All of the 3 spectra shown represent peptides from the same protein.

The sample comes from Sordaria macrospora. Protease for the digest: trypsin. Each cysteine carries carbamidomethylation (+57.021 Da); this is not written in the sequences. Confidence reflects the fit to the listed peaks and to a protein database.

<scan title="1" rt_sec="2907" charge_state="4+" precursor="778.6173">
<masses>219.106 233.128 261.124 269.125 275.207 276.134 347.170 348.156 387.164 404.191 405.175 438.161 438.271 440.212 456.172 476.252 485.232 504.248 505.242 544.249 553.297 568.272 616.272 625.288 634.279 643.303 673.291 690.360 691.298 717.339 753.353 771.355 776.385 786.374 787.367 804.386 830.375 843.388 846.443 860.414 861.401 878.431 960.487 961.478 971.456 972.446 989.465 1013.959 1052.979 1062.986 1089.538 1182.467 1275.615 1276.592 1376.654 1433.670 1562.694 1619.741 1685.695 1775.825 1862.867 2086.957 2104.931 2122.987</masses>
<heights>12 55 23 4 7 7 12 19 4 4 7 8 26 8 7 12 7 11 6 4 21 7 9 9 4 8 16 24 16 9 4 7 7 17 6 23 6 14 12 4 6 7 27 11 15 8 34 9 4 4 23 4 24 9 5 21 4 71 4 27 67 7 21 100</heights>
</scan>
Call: AFQGTEGLGQPYSGVGEGTWENGVHDYKK (secure)
Annotated peaks:
* 275.21 = y_2
* 438.27 = y_3
* 553.30 = y_4
* 690.36 = y_5
* 846.44 = y_7
* 960.49 = y_8
* 1089.54 = y_9
* 1275.62 = y_10
* 1376.65 = y_11
* 1433.67 = y_12
* 717.34 = y_12²⁺
* 1562.69 = y_13
* 1619.74 = y_14
* 1775.83 = y_16
* 1862.87 = y_17
* 2122.99 = y_19
* 347.17 = b_3
* 404.19 = b_4
* 505.24 = b_5
* 634.28 = b_6
* 691.30 = b_7
* 804.39 = b_8
* 861.40 = b_9
* 989.47 = b_10
* 2104.93 = y_19-H2O
* 1052.98 = y_19-H2O²⁺
* 387.16 = b_4-NH3
* 616.27 = b_6-H2O
* 673.29 = b_7-H2O
* 786.37 = b_8-H2O
* 787.37 = b_8-NH3
* 843.39 = b_9-H2O
* 971.46 = b_10-H2O
* 972.45 = b_10-NH3
* 233.13 = PY-CO internal
* 261.12 = PY internal
* 276.13 = FQ internal
* 348.16 = PYS internal
* 405.18 = PYSG internal
* 544.25 = HDYK internal

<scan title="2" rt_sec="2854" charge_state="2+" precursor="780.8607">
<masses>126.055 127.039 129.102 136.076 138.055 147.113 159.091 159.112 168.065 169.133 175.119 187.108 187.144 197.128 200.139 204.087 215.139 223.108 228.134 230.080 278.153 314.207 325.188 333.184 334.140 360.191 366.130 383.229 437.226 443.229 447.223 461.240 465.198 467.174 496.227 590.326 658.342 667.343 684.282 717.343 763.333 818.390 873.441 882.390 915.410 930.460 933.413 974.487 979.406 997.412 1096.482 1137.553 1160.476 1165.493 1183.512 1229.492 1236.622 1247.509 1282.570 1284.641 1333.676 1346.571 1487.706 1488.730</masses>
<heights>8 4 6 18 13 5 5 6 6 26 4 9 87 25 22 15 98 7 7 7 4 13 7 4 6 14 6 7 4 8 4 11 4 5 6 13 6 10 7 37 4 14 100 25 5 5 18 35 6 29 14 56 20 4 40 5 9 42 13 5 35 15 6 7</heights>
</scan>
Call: TLVSYDTPGMAM[Oxidation]MK (probable)
Annotated peaks:
* 147.11 = y_1
* 278.15 = y_2
* 496.23 = y_4
* 684.28 = y_6
* 882.39 = y_8
* 997.41 = y_9
* 1160.48 = y_10
* 1247.51 = y_11
* 1346.57 = y_12
* 215.14 = b_2
* 314.21 = b_3
* 129.10 = y_1-H2O
* 717.34 = y_7-CH4SO
* 818.39 = y_8-CH4SO
* 933.41 = y_9-CH4SO
* 979.41 = y_9-H2O
* 1096.48 = y_10-CH4SO
* 1183.51 = y_11-CH4SO
* 1229.49 = y_11-H2O
* 1282.57 = y_12-CH4SO
* 197.13 = b_2-H2O
* 383.23 = b_4-H2O
* 187.14 = a_2
* 366.13 = SYD internal
* 465.20 = VSYD internal
* 467.17 = SYDT internal
* 136.08 = imm. Y
Probably mixed in: NLPVYTPADSAVASR/2 at m/z 780.90, with y_1 175.12, b_2 228.13, b_3 325.19, y_6 590.33, y_9 873.44, y_10 974.49, y_11 1137.55, y_12 1236.62, y_13 1333.68

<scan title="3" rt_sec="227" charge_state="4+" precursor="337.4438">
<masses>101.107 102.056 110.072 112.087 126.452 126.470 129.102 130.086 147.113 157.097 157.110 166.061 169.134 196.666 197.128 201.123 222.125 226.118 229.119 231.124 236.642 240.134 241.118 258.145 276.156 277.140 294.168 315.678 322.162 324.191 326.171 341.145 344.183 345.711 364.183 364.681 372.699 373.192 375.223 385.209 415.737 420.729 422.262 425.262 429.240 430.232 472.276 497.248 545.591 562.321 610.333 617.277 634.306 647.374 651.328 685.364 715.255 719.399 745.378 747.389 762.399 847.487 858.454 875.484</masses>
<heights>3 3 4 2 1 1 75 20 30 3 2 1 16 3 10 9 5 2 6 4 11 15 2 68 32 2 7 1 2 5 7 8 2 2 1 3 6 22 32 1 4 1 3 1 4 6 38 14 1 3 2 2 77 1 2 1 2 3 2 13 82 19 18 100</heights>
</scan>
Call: KHRPQDLPVEK (secure)
Annotated peaks:
* 147.11 = y_1
* 276.16 = y_2
* 375.22 = y_3
* 472.28 = y_4
* 236.64 = y_4²⁺
* 422.26 = b_3
* 647.37 = b_5
* 324.19 = b_5²⁺
* 762.40 = b_6
* 875.48 = b_7
* 129.10 = y_1-H2O
* 130.09 = y_1-NH3
* 258.15 = y_2-H2O
* 315.68 = b_5-NH3²⁺
* 745.38 = b_6-NH3
* 372.70 = b_6-H2O²⁺
* 373.19 = b_6-NH3²⁺
* 858.45 = b_7-NH3
* 429.24 = b_7-H2O²⁺
* 101.11 = a_1
* 847.49 = a_7
* 169.13 = PV-CO internal
* 197.13 = PV internal
* 201.12 = DL-CO internal
* 226.12 = PQ internal
* 229.12 = DL internal
* 294.17 = HR internal
* 326.17 = DLP internal
* 341.15 = PQD internal
* 497.25 = RPQD internal
* 102.06 = imm. E
* 110.07 = imm. H
* 112.09 = imm. R-NH3

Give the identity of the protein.
chitinase (SMACR_06074, A0A8S8ZG41).

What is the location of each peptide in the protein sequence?
KHRPQDLPVEK (152-162), AFQGTEGLGQPYSGVGEGTWENGVHDYKK (396-424), TLVSYDTPGMAMMK (450-463).

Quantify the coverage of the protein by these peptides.
10% of the sequence (54 out of 528 residues).